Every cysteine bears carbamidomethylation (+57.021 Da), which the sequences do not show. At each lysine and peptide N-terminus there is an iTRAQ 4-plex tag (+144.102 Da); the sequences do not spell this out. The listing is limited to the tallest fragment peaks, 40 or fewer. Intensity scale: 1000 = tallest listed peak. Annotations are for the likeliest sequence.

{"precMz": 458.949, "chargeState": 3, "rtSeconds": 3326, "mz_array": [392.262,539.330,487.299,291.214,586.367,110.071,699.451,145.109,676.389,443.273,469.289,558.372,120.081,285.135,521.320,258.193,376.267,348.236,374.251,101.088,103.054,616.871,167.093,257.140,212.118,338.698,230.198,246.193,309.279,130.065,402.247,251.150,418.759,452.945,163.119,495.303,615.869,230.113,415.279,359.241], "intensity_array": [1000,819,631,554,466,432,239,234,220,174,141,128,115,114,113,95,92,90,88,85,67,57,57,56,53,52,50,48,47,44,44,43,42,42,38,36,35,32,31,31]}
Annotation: Imm-H (110.071), Imm-F (120.081), whole tag (145.109), internal-TQ (230.113), a1 (230.198), internal-LH (251.150), internal-HF-CO (257.140), b1 (258.193), internal-HF (285.135), y1 (291.214), y4^2 (338.698), b2 (359.241), y2-H2O (374.251), y2 (392.262), b6^2 (418.759), precursor-H2O^3 (452.945), b3-H2O (469.289), b3 (487.299), y3-H2O (521.320), y3 (539.330), a4 (558.372), b4 (586.367), y4 (676.389), b5 (699.451)
Proposed sequence: ITQVLHFTK - firm, 99%
Measured neutral mass: 1373.825 Da
Order not shown by the fragments: none

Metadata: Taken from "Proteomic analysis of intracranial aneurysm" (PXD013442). Biological source: Homo sapiens. Experimental condition: material: brain vessel tissue; groups in itraq mix: control and three intracranial aneurysm subgroups (pooled). The enzyme used for digestion was trypsin. The mass spectrometer used was LTQ Orbitrap, with HCD as the fragmentation method.